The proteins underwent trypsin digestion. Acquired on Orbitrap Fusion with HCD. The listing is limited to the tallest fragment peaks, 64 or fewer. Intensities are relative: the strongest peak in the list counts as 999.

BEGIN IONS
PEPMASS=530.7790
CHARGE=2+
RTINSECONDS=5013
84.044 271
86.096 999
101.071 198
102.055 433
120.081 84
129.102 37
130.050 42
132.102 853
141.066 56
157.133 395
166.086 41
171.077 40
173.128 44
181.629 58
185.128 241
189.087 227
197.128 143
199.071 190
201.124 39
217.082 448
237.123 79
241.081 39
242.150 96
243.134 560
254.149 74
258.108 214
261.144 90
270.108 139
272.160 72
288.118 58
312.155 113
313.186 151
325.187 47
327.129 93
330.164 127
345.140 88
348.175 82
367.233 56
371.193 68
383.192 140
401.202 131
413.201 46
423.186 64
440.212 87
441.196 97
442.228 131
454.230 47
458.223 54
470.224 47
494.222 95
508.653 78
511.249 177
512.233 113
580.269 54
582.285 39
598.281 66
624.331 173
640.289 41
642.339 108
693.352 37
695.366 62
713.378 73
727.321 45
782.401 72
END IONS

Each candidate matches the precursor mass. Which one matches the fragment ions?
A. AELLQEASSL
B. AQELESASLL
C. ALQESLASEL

C - ALQESLASEL.

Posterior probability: 99%
Annotated peaks: 84.044 immonium E-18; 86.096 immonium L/I; 101.071 immonium Q; 102.055 immonium E; 132.102 y1; 157.133 a2; 173.128 int SL-28; 185.128 b2; 189.087 int ES-28; 199.071 int ES-18; 201.124 int SL; 217.082 int ES; 242.150 int LQ; 243.134 y2-18; 254.149 int SLA-18; 258.108 int QE; 261.144 y2; 270.108 int ASE-18; 272.160 int SLA; 288.118 int ASE; 313.186 b3; 327.129 int QES-18; 330.164 y3-18; 345.140 int QES; 348.175 y3; 371.193 int LQE; 401.202 y4-18; 442.228 b4; 458.223 int LQES; 511.249 b5-18; 512.233 b5-17; 624.331 b6-18; 642.339 b6; 695.366 b7-18; 713.378 b7; 782.401 b8-18